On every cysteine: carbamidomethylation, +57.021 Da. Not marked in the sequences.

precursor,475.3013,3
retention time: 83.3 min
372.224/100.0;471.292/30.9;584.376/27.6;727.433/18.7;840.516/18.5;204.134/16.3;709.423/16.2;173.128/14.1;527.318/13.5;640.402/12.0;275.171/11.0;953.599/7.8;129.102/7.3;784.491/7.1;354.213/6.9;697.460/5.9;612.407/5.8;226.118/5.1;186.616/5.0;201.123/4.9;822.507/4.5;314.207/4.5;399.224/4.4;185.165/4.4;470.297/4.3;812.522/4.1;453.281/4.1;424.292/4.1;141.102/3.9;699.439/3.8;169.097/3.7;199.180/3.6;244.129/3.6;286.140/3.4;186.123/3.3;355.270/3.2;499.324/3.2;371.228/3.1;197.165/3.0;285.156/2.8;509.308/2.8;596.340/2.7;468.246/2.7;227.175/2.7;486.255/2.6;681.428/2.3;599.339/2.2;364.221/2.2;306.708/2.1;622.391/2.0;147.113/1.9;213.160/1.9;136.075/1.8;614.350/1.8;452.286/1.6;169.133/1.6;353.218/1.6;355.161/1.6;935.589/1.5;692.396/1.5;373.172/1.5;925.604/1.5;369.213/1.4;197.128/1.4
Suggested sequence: KILDGISLLVPAGK - 0.99
Modified residues: none
Elemental formula: C66H118N16O18
Precursor mass error: +0.8 ppm
Explained intensity: 91%
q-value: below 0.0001
Precursor neutral mass: 1422.882 Da
Annotation:
372.224/100.0 (y4);471.292/30.9 (y5);584.376/27.6 (y6);727.433/18.7 (b7);840.516/18.5 (b8);204.134/16.3 (y2);709.423/16.2 (b7-H2O);173.128/14.1 (int IS-CO);527.318/13.5 (b5);640.402/12.0 (b6);275.171/11.0 (y3);953.599/7.8 (b9);129.102/7.3 (y1-H2O);784.491/7.1 (y8);354.213/6.9 (y4-H2O);697.460/5.9 (y7);612.407/5.8 (a6);226.118/5.1 (int PAG);186.616/5.0 (y4^2);201.123/4.9 (int IS);822.507/4.5 (b8-H2O);314.207/4.5 (int ISL);399.224/4.4 (int ILDG);185.165/4.4 (int LV-CO);470.297/4.3 (b4);812.522/4.1 (a8);453.281/4.1 (?);424.292/4.1 (?);141.102/3.9 (int PA-CO);699.439/3.8 (a7);169.097/3.7 (int PA);199.180/3.6 (int IL-CO);244.129/3.6 (?);286.140/3.4 (int LDG);186.123/3.3 (y2-H2O);355.270/3.2 (b3);499.324/3.2 (a5);371.228/3.1 (int GISL);197.165/3.0 (?);285.156/2.8 (?);509.308/2.8 (b5-H2O);596.340/2.7 (?);468.246/2.7 (?);227.175/2.7 (int IL);486.255/2.6 (?);681.428/2.3 (?);599.339/2.2 (?);364.221/2.2 (b7^2);306.708/2.1 (?);622.391/2.0 (b6-H2O);147.113/1.9 (y1);213.160/1.9 (int LV);136.075/1.8 (?);614.350/1.8 (?);452.286/1.6 (b4-H2O);169.133/1.6 (b3-H2O^2);353.218/1.6 (?);355.161/1.6 (?);935.589/1.5 (b9-H2O);692.396/1.5 (?);373.172/1.5 (int DGIS);925.604/1.5 (a9);369.213/1.4 (?);197.128/1.4 (int VP)

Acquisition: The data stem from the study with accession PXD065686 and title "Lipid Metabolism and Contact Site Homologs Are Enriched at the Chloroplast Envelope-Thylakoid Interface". Taxonomy: Lathyrus oleraceus. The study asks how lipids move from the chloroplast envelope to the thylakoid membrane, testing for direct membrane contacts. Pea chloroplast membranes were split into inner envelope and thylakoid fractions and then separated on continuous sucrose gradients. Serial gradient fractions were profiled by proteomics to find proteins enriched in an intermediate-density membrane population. The sample: material: chloroplast membrane fraction; extract: sucrose gradient membrane fraction, in-gel tryptic digest. Proteolytic enzyme: trypsin. Mass spectrometer used: Orbitrap Eclipse.